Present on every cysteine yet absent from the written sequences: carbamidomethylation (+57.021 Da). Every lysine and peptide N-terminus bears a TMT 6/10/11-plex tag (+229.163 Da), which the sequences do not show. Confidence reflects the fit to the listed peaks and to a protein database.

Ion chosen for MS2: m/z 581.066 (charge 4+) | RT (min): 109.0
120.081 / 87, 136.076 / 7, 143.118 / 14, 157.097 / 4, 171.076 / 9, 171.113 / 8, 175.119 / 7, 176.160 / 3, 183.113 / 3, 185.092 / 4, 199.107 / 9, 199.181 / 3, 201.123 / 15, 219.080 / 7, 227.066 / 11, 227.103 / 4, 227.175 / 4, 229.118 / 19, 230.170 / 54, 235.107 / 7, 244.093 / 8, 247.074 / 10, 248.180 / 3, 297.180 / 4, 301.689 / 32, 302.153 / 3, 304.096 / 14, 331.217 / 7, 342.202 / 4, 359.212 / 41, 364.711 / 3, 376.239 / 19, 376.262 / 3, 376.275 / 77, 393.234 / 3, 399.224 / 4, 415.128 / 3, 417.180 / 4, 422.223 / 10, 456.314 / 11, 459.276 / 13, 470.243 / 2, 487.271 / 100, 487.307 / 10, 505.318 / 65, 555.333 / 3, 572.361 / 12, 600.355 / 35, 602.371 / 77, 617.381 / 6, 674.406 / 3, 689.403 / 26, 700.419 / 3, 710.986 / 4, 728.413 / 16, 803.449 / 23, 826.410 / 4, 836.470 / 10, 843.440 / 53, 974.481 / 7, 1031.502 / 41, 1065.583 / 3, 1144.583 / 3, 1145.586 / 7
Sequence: EQLQDMGLIDLFSPEK (confidence 0.99)
Elemental formula: C98[13C]8H171N21[15N]2O32S | Calculated monoisotopic mass: 2320.2390 Da | Matched intensity: 86% | Source protein: Antithrombin-III (Serpinc1, P32261) | Residues: 366-381 | Species: Mus musculus
Peak assignments:
- 376.28: y1
- 505.32: y2
- 602.37: y3
- 301.69: y3^2+
- 689.40: y4
- 836.47: y5
- 359.21: b1
- 487.27: b2
- 600.36: b3
- 728.41: b4
- 843.44: b5
- 974.48: b6
- 1031.50: b7
- 1144.58: b8
- 487.31: y2-H2O
- 470.24: b2-NH3
- 826.41: b5-NH3
- 331.22: a1
- 459.28: a2
- 572.36: a3
- 700.42: a4
- 143.12: GL-CO internal
- 157.10: SP-CO internal
- 171.11: GL internal
- 185.09: SP internal
- 199.11: PE-CO internal
- 199.18: LI-CO internal
- 201.12: ID-CO internal
- 219.08: DM-CO internal
- 227.10: PE internal
- 227.18: LI internal
- 229.12: ID internal
- 235.11: FS internal
- 244.09: QD internal
- 247.07: DM internal
- 302.15: MGL internal
- 304.10: DMG internal
- 342.20: LID internal
- 399.22: GLID internal
- 417.18: DMGL internal
- 120.08: immonium F
- 230.17: intact tag

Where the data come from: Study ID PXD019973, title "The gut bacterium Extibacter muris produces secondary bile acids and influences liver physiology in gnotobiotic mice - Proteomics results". Sample from Mus musculus. Recorded for this sample: material: liver. Peptides were generated by digestion with trypsin. Mass spectrometer: Q Exactive HF.